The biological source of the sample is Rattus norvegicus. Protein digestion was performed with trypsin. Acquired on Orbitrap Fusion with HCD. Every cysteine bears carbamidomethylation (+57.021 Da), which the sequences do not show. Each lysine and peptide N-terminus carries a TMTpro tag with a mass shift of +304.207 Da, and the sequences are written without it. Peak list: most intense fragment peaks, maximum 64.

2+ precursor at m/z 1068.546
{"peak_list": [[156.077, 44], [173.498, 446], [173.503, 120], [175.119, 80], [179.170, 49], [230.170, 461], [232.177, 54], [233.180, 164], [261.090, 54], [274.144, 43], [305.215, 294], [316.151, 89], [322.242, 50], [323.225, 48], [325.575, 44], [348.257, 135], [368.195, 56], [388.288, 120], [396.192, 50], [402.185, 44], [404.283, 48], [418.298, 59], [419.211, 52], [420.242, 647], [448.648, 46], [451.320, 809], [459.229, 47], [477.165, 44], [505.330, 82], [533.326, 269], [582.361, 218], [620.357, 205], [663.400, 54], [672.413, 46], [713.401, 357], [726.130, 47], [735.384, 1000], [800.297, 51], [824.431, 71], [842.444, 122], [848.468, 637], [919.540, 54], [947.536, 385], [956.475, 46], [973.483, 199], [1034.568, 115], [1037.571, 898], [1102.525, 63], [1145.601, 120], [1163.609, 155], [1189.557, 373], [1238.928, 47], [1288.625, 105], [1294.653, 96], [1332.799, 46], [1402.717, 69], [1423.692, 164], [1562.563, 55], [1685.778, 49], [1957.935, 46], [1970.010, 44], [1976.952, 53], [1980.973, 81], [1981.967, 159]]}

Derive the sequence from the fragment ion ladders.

The precursor's neutral mass is 2135.077 Da, given m/z 1068.546 and charge 2+.

For the y series, read from the C-terminus and start from water plus a proton (19.018):
y1 451.320: +432.302 = K(+304.21)
y2 582.361: +131.041 = M
y3 713.401: +131.040 = M
y4 842.444: +129.043 = E
y5 973.483: +131.039 = M
y6 1102.525: +129.042 = E
y7 1189.557: +87.032 = S
y8 1288.625: +99.068 = V
Spacing between the final y ion and MH+: 847.46 = an open gap

Stepping through the b ions from the N-terminus, beginning from a proton (1.007):
b1 420.242: +419.235 = D with the terminal +304.21
b2 533.326: +113.084 = L/I
b3 620.357: +87.031 = S
b4 735.384: +115.027 = D
b5 848.468: +113.084 = L/I
b6 947.536: +99.068 = V
b7 1034.568: +87.032 = S
b8 1163.609: +129.041 = E
b9 1294.653: +131.044 = M
b10 1423.692: +129.039 = E
b12 1685.778: +262.086 = maybe D + F, or M + M; order not shown
Difference between MH+ less water and the last b ion: 432.30 = K(+304.21)

The matching sequence is DLSDLVSEMEMMK, which has a calculated mass of 2135.081 Da. The masses do not tell L from I, so that choice is not read from the ladders.

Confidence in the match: very strong
Fragment annotation: 261.09 = int EM, 305.22 = whole tag, 316.15 = int LSD, 420.24 = b1, 451.32 = y1, 477.17 = int SEME, 505.33 = a2, 533.33 = b2, 582.36 = y2, 620.36 = b3, 713.40 = y3, 735.38 = b4, 824.43 = y4-H2O, 842.44 = y4, 848.47 = b5, 919.54 = a6, 947.54 = b6, 973.48 = y5, 1034.57 = b7, 1102.53 = y6, 1145.60 = b8-H2O, 1163.61 = b8, 1189.56 = y7, 1288.63 = y8, 1294.65 = b9, 1423.69 = b10, 1685.78 = b12